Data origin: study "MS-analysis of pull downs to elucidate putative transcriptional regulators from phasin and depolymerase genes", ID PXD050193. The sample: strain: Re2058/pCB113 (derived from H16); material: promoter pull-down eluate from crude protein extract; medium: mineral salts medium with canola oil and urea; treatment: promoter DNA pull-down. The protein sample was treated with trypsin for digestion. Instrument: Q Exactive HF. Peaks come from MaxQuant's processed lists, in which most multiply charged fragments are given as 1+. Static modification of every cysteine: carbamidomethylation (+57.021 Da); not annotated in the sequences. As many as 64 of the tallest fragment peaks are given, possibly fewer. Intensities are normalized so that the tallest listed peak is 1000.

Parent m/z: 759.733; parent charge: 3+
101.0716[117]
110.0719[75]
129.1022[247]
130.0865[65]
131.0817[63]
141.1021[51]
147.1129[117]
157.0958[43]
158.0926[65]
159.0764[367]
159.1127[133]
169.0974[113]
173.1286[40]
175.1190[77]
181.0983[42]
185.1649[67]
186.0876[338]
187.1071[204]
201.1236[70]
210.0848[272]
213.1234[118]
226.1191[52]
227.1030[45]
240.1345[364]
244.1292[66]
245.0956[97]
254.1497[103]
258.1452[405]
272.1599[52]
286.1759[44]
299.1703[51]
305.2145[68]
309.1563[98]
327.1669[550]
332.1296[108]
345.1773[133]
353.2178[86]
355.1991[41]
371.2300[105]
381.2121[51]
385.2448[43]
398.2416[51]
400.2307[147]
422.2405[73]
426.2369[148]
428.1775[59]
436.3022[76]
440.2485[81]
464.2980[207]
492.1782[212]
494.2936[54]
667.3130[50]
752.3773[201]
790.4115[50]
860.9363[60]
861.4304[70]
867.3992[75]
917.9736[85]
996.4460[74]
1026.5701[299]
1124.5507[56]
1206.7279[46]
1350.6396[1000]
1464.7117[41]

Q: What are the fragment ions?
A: y1 at 175.12, y4 at 400.23, y7 at 752.38, y8 at 867.40, y9 at 996.45, y10 at 1124.55, y12 at 1350.64, y16++ at 860.94, b2 at 159.08, b3 at 258.15, b4 at 345.18, y1-NH3 at 158.09, y12-NH3++ at 667.31, b3-H2O at 240.13, b4-H2O at 327.17, b5-H2O at 426.24, a2 at 131.08, int GV-CO at 129.10, int GV at 157.10, int VS-CO at 159.11, int VS-H2O at 169.10, int TV-CO at 173.13, int VS at 187.11, int TV at 201.12, int PGA at 226.12, int PE at 227.10, int GVS at 244.13, int LGT-H2O at 254.15, int LGT at 272.16, int VSV at 286.18, int PEK at 355.20, int VLGT at 371.23, imm(H) at 110.07, y16++ isotope at 861.43

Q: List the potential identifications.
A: TGVSVLGTVLPEKEDHNTPGAR
Probability: 0.99

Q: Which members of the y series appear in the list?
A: y1, y4, y7, y8, y9, y10, y12 and y16.

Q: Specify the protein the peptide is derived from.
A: 2-methylcitrate synthase (prpC, Q937N9), residues 108 to 129 (shared; other genes: 3).